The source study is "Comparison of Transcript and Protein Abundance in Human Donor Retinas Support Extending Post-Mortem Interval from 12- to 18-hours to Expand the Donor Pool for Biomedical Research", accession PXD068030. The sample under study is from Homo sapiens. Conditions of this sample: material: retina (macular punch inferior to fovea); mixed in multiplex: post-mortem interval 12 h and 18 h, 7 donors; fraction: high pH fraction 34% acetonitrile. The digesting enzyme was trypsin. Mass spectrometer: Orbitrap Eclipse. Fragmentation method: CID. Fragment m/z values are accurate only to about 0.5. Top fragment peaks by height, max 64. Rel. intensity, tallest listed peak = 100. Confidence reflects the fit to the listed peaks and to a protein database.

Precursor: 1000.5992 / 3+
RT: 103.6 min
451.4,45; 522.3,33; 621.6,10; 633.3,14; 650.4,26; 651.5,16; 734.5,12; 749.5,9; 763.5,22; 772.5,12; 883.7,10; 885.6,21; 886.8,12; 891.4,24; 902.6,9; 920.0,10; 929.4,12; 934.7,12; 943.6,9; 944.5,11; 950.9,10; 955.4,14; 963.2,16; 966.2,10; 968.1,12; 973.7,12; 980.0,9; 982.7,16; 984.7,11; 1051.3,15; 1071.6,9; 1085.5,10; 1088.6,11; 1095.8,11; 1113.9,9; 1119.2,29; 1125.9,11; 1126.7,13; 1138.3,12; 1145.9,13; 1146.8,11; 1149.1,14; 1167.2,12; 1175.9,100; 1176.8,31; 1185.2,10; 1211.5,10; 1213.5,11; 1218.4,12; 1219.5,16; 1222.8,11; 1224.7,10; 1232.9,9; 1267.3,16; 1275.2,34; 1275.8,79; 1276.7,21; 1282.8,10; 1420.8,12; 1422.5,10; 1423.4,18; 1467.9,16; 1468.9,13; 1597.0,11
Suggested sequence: [TMTpro]-QILLLQLDLIEQQQQQLQAK[TMTpro] - 99%
PTMs: a TMTpro tag on the N-terminus and a TMTpro tag on K20; Chemical formula: C122[13C]14H233N31[15N]4O39; Precursor mass error: +2.7 ppm; Share of listed intensity explained: 49%; Bonds covered: 10 of 19; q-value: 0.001; Protein match: Male-specific lethal 1 homolog (MSL1, Q68DK7); Species: Homo sapiens; Neutral mass: 2998.776 Da
Peaks accounted for:
| m/z | ion |
|---|---|
| 451.4 | y1 +K[TMTpro] |
| 522.3 | y2 +A |
| 650.4 | y3 +Q |
| 763.5 | y4 +L |
| 1275.8 | y8 |
| 772.5 | b4 |
| 885.6 | b5 +L |
| 1126.7 | b7 +QL |
| 1467.9 | b10 +DLI |
| 734.5 | b10²⁺ |
| 1597.0 | b11 +E |
| 1119.2 | b16²⁺ |
| 1175.9 | b17²⁺ +L |
| 1275.2 | b19²⁺ +QA |
| 633.3 | y3-NH3 |
| 1224.7 | b8-NH3 |
| 886.8 | b5 isotope |
| 1276.7 | y8 isotope |
| 1468.9 | b10 isotope |